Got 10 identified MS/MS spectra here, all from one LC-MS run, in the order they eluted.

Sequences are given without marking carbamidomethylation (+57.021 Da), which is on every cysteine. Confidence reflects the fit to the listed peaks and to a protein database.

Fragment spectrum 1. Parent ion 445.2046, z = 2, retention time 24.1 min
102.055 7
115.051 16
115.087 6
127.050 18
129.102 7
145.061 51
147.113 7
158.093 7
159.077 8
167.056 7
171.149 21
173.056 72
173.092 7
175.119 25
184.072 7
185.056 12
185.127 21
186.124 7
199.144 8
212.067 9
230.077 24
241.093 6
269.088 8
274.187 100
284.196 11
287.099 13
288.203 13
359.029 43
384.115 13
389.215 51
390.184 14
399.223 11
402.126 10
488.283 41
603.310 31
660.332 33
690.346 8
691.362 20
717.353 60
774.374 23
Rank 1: N[Deamidated]GGGDVDVR (confident, 99%)
Annotation:
102.055 7 unknown
115.051 16 int GG
115.087 6 unknown
127.050 18 unknown
129.102 7 unknown
145.061 51 a2
147.113 7 unknown
158.093 7 y1-NH3
159.077 8 unknown
167.056 7 unknown
171.149 21 unknown
173.056 72 b2
173.092 7 unknown
175.119 25 y1
184.072 7 unknown
185.056 12 unknown
185.127 21 unknown
186.124 7 unknown
199.144 8 unknown
212.067 9 b3-H2O
230.077 24 b3
241.093 6 unknown
269.088 8 b4-H2O
274.187 100 y2
284.196 11 unknown
287.099 13 b4
288.203 13 unknown
359.029 43 unknown
384.115 13 b5-H2O
389.215 51 y3
390.184 14 unknown
399.223 11 unknown
402.126 10 b5
488.283 41 y4
603.310 31 y5
660.332 33 y6
690.346 8 unknown
691.362 20 unknown
717.353 60 y7
774.374 23 y8

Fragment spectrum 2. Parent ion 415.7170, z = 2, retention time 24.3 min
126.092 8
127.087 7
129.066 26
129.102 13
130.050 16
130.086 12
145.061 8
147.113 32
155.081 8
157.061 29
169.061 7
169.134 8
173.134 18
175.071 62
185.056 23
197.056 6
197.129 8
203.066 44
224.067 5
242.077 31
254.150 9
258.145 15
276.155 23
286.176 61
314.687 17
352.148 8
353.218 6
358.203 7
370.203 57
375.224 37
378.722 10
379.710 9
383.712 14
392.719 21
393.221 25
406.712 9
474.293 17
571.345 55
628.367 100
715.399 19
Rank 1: N[Deamidated]SGPVVEK (confident, 99%)
Annotation:
126.092 8 unknown
127.087 7 int GP-CO
129.066 26 unknown
129.102 13 y1-H2O
130.050 16 unknown
130.086 12 y1-NH3
145.061 8 int SG
147.113 32 y1
155.081 8 int GP
157.061 29 unknown
169.061 7 unknown
169.134 8 int PV-CO
173.134 18 unknown
175.071 62 a2
185.056 23 b2-H2O
197.056 6 unknown
197.129 8 int PV
203.066 44 b2
224.067 5 unknown
242.077 31 b3-H2O
254.150 9 int GPV
258.145 15 y2-H2O
276.155 23 y2
286.176 61 y5^2
314.687 17 y6^2
352.148 8 unknown
353.218 6 int GPVV
358.203 7 y7^2
370.203 57 unknown
375.224 37 y3
378.722 10 unknown
379.710 9 unknown
383.712 14 unknown
392.719 21 unknown
393.221 25 unknown
406.712 9 precursor-H2O^2
474.293 17 y4
571.345 55 y5
628.367 100 y6
715.399 19 y7

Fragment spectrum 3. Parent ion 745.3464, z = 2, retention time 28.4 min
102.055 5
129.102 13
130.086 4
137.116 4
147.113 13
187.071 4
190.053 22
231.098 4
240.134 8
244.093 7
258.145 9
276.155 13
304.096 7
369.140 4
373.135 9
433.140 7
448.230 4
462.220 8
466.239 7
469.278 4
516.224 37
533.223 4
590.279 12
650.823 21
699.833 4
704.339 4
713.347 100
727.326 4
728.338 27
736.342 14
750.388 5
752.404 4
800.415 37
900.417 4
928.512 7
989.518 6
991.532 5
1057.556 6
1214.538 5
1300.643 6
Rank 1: [Acetyl]-M[Oxidation]GGEEKPIGAGEEK (confident, 99%)
Annotation:
102.055 5 immonium E
129.102 13 y1-H2O
130.086 4 y1-NH3
137.116 4 unknown
147.113 13 y1
187.071 4 int GE
190.053 22 b1
231.098 4 unknown
240.134 8 unknown
244.093 7 int GGE
258.145 9 y2-H2O
276.155 13 y2
304.096 7 b3
369.140 4 b4-CH4SO
373.135 9 int GGEE
433.140 7 b4
448.230 4 unknown
462.220 8 y4
466.239 7 unknown
469.278 4 unknown
516.224 37 unknown
533.223 4 unknown
590.279 12 y6
650.823 21 y13^2
699.833 4 unknown
704.339 4 unknown
713.347 100 precursor-CH4SO^2
727.326 4 unknown
728.338 27 unknown
736.342 14 precursor-H2O^2
750.388 5 unknown
752.404 4 unknown
800.415 37 y8
900.417 4 b8
928.512 7 y9
989.518 6 unknown
991.532 5 unknown
1057.556 6 y10
1214.538 5 b12
1300.643 6 y13

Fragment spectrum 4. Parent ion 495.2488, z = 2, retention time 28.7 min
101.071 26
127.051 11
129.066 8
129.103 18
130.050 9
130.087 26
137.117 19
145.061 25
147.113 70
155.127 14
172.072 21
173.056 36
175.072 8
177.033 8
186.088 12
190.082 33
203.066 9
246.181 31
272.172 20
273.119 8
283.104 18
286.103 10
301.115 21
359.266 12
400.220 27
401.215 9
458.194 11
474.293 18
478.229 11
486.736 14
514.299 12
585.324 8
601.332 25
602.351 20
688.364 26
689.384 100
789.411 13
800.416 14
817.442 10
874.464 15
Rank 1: N[Deamidated]GQSQDLVK (confident, 99%)
Annotation:
101.071 26 immonium Q
127.051 11 unknown
129.066 8 unknown
129.103 18 y1-H2O
130.050 9 unknown
130.087 26 y1-NH3
137.117 19 unknown
145.061 25 a2
147.113 70 y1
155.127 14 unknown
172.072 21 unknown
173.056 36 b2
175.072 8 unknown
177.033 8 unknown
186.088 12 int GQ
190.082 33 unknown
203.066 9 unknown
246.181 31 y2
272.172 20 unknown
273.119 8 a3
283.104 18 b3-H2O
286.103 10 unknown
301.115 21 b3
359.266 12 y3
400.220 27 y7-H2O^2
401.215 9 unknown
458.194 11 unknown
474.293 18 y4
478.229 11 unknown
486.736 14 precursor-NH3^2
514.299 12 unknown
585.324 8 y5-NH3
601.332 25 unknown
602.351 20 y5
688.364 26 unknown
689.384 100 y6
789.411 13 unknown
800.416 14 y7-NH3
817.442 10 y7
874.464 15 y8

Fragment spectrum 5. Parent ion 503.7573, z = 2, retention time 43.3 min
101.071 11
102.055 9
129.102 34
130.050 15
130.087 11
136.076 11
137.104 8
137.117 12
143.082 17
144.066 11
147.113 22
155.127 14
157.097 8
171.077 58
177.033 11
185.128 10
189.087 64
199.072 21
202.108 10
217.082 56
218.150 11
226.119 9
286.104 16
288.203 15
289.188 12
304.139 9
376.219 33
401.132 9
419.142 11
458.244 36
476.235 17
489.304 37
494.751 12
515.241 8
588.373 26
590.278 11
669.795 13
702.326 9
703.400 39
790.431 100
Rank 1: N[Deamidated]TSDVISAAK (confident, 99%)
Annotation:
101.071 11 unknown
102.055 9 unknown
129.102 34 y1-H2O
130.050 15 unknown
130.087 11 y1-NH3
136.076 11 unknown
137.104 8 unknown
137.117 12 unknown
143.082 17 int AA
144.066 11 unknown
147.113 22 y1
155.127 14 unknown
157.097 8 unknown
171.077 58 unknown
177.033 11 unknown
185.128 10 unknown
189.087 64 a2
199.072 21 b2-H2O
202.108 10 unknown
217.082 56 b2
218.150 11 y2
226.119 9 unknown
286.104 16 b3-H2O
288.203 15 unknown
289.188 12 y3
304.139 9 unknown
376.219 33 y4
401.132 9 b4-H2O
419.142 11 b4
458.244 36 unknown
476.235 17 unknown
489.304 37 y5
494.751 12 precursor-H2O^2
515.241 8 unknown
588.373 26 y6
590.278 11 unknown
669.795 13 unknown
702.326 9 unknown
703.400 39 y7
790.431 100 y8

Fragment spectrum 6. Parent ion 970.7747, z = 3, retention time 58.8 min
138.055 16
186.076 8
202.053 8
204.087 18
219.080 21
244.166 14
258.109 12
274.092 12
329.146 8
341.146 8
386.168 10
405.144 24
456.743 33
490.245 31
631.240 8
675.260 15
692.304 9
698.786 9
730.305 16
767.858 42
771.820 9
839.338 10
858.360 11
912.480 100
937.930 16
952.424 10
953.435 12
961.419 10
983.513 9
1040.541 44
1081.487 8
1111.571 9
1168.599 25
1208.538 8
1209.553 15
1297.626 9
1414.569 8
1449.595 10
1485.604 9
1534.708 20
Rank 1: AESGESGGPPGSQDSAAGAEGAGAPAAAASAEPK (fairly confident, 90%)
Annotation:
138.055 16 unknown
186.076 8 unknown
202.053 8 unknown
204.087 18 unknown
219.080 21 unknown
244.166 14 y2
258.109 12 int GAE
274.092 12 unknown
329.146 8 int AGAE
341.146 8 unknown
386.168 10 unknown
405.144 24 unknown
456.743 33 y10^2
490.245 31 unknown
631.240 8 unknown
675.260 15 b8
692.304 9 unknown
698.786 9 unknown
730.305 16 unknown
767.858 42 unknown
771.820 9 unknown
839.338 10 unknown
858.360 11 unknown
912.480 100 y10
937.930 16 unknown
952.424 10 unknown
953.435 12 unknown
961.419 10 unknown
983.513 9 y11
1040.541 44 y12
1081.487 8 unknown
1111.571 9 y13
1168.599 25 y14
1208.538 8 unknown
1209.553 15 unknown
1297.626 9 y15
1414.569 8 b16
1449.595 10 unknown
1485.604 9 b17
1534.708 20 unknown

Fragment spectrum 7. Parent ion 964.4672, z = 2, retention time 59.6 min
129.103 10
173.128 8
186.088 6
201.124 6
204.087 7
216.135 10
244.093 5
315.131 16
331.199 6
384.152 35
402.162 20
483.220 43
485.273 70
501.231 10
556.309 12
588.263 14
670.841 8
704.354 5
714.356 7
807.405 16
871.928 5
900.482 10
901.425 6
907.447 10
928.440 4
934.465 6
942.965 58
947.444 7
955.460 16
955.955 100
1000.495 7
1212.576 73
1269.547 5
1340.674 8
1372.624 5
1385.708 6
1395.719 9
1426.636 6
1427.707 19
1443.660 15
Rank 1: [Carbamyl]-AAESVSKPDVSEEAPGPSK (confident, 99%)
Annotation:
129.103 10 y1-H2O
173.128 8 unknown
186.088 6 b2
201.124 6 unknown
204.087 7 unknown
216.135 10 y2-H2O
244.093 5 unknown
315.131 16 b3
331.199 6 y3
384.152 35 b4-H2O
402.162 20 b4
483.220 43 b5-H2O
485.273 70 y5
501.231 10 b5
556.309 12 y6
588.263 14 b6
670.841 8 y13^2
704.354 5 unknown
714.356 7 y14^2
807.405 16 y16^2
871.928 5 y17^2
900.482 10 unknown
901.425 6 y9
907.447 10 y18^2
928.440 4 b9
934.465 6 unknown
942.965 58 unknown
947.444 7 unknown
955.460 16 precursor-H2O^2
955.955 100 precursor-NH3^2
1000.495 7 y10
1212.576 73 y12
1269.547 5 unknown
1340.674 8 y13
1372.624 5 b13
1385.708 6 unknown
1395.719 9 unknown
1426.636 6 b14-NH3
1427.707 19 y14
1443.660 15 b14

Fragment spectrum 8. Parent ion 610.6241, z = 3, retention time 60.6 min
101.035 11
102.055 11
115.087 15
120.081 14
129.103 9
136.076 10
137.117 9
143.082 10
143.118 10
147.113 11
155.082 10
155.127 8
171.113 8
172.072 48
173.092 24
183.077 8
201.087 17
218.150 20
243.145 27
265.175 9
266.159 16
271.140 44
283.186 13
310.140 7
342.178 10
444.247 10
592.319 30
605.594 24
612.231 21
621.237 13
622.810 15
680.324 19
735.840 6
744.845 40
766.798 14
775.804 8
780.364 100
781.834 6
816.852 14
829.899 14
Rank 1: [Carbamyl]-GAVAEDGDELRTEPEAK (confident, 99%)
Annotation:
101.035 11 b1
102.055 11 immonium E
115.087 15 unknown
120.081 14 unknown
129.103 9 y1-H2O
136.076 10 unknown
137.117 9 unknown
143.082 10 unknown
143.118 10 int AV-CO
147.113 11 y1
155.082 10 unknown
155.127 8 unknown
171.113 8 int AV
172.072 48 b2
173.092 24 int AE-CO
183.077 8 int AE-H2O
201.087 17 int AE
218.150 20 y2
243.145 27 a3
265.175 9 unknown
266.159 16 unknown
271.140 44 b3
283.186 13 unknown
310.140 7 unknown
342.178 10 b4
444.247 10 y4
592.319 30 unknown
605.594 24 unknown
612.231 21 unknown
621.237 13 unknown
622.810 15 y11^2
680.324 19 y12^2
735.840 6 y13-H2O^2
744.845 40 y13^2
766.798 14 unknown
775.804 8 unknown
780.364 100 y14^2
781.834 6 unknown
816.852 14 unknown
829.899 14 y15^2

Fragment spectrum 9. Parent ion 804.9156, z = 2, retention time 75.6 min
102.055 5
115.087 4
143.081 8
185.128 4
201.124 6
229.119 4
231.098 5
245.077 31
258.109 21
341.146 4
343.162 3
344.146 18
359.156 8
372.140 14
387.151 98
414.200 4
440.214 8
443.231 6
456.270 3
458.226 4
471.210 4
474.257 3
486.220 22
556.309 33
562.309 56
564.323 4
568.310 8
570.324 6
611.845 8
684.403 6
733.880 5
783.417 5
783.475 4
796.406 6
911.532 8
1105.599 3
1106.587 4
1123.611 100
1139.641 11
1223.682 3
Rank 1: [Carbamyl]-VDEVPDGAVKPPTNK (confident, 99%)
Annotation:
102.055 5 immonium E
115.087 4 a1
143.081 8 b1
185.128 4 unknown
201.124 6 int EV-CO
229.119 4 int EV
231.098 5 unknown
245.077 31 int DE
258.109 21 b2
341.146 4 int PDGA
343.162 3 int DGAV
344.146 18 int DEV
359.156 8 a3
372.140 14 unknown
387.151 98 b3
414.200 4 unknown
440.214 8 int PDGAV
443.231 6 unknown
456.270 3 y9^2
458.226 4 a4
471.210 4 unknown
474.257 3 unknown
486.220 22 b4
556.309 33 y5
562.309 56 y11^2
564.323 4 unknown
568.310 8 int PDGAVK
570.324 6 unknown
611.845 8 y12^2
684.403 6 y6
733.880 5 y14^2
783.417 5 unknown
783.475 4 y7
796.406 6 precursor-NH3^2
911.532 8 y9
1105.599 3 y11-H2O
1106.587 4 y11-NH3
1123.611 100 y11
1139.641 11 unknown
1223.682 3 unknown

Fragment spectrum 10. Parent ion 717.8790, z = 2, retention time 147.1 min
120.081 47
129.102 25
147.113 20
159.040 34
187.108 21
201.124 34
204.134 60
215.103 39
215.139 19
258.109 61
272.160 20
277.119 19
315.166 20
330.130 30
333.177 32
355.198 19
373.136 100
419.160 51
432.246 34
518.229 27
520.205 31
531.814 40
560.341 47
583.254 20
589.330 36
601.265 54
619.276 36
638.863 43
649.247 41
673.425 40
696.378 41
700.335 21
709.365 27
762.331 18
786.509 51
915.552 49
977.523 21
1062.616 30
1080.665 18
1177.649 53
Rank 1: [Carbamyl]-DVDFELIKVEGK (confident, 99%)
Annotation:
120.081 47 immonium F
129.102 25 y1-H2O
147.113 20 y1
159.040 34 b1
187.108 21 y2-NH3
201.124 34 unknown
204.134 60 y2
215.103 39 int VD
215.139 19 unknown
258.109 61 b2
272.160 20 unknown
277.119 19 int FE
315.166 20 y3-H2O
330.130 30 unknown
333.177 32 y3
355.198 19 unknown
373.136 100 b3
419.160 51 unknown
432.246 34 y4
518.229 27 unknown
520.205 31 b4
531.814 40 y9^2
560.341 47 y5
583.254 20 unknown
589.330 36 y10^2
601.265 54 unknown
619.276 36 unknown
638.863 43 y11^2
649.247 41 b5
673.425 40 y6
696.378 41 unknown
700.335 21 unknown
709.365 27 precursor-NH3^2
762.331 18 b6
786.509 51 y7
915.552 49 y8
977.523 21 unknown
1062.616 30 y9
1080.665 18 unknown
1177.649 53 y10

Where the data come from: Species sampled: Homo sapiens. Sample conditions: material: cells; strain: 143B.TK- and its rho0 derivative (mixed); method: SILAC labelling, Q Exactive; silac mix: rho0 cells versus parental 143B.TK- cells. Enzyme used for proteolysis: trypsin. Fragmented by HCD.